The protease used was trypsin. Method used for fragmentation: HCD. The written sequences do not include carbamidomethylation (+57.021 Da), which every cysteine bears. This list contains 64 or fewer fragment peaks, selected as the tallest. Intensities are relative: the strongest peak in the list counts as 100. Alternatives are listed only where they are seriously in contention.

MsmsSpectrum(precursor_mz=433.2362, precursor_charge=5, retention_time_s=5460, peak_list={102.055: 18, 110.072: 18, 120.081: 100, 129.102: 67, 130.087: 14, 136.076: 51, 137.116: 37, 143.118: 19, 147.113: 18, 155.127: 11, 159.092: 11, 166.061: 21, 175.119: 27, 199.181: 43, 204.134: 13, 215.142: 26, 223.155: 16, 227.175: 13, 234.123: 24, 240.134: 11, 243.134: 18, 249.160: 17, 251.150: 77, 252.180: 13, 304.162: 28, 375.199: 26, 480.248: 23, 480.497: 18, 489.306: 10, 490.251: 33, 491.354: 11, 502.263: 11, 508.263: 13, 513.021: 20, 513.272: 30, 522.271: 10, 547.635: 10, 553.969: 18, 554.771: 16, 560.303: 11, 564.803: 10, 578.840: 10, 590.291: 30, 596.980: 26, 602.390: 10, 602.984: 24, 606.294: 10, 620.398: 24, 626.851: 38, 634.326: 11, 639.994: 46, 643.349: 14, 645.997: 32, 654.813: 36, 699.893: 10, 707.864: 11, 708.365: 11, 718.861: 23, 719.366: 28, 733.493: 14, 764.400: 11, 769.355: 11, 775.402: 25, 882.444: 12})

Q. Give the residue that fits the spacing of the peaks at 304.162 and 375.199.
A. The separation is 71.037, consistent with alanine (A) at residue mass 71.037.

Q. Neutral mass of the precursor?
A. 2161.145 Da, which is the difference m/z − 1.00728 multiplied by 5.

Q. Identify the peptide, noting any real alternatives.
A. LLEEKLKEAETRAEFAER (high, 99%)

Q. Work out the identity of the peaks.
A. 120.08: imm(F) | 199.18: a(2) | 654.81: y(11)(2+) | 490.25: y(8)(2+) | 646.00: y(16)(3+) | 590.29: y(10)(2+) | 719.37: y(12)(2+) 13C | 304.16: y(2) | 175.12: y(1) | 375.20: y(3) | 775.40: y(13)(2+) | 602.98: y(15)(3+) | 718.86: y(12)(2+) | 102.06: imm(E) | 554.77: y(9)(2+) | 227.18: b(2) | 547.64: b(14)(3+) | 522.27: y(4)

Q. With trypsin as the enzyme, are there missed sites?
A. 3 in total, after K5, K7 and R12.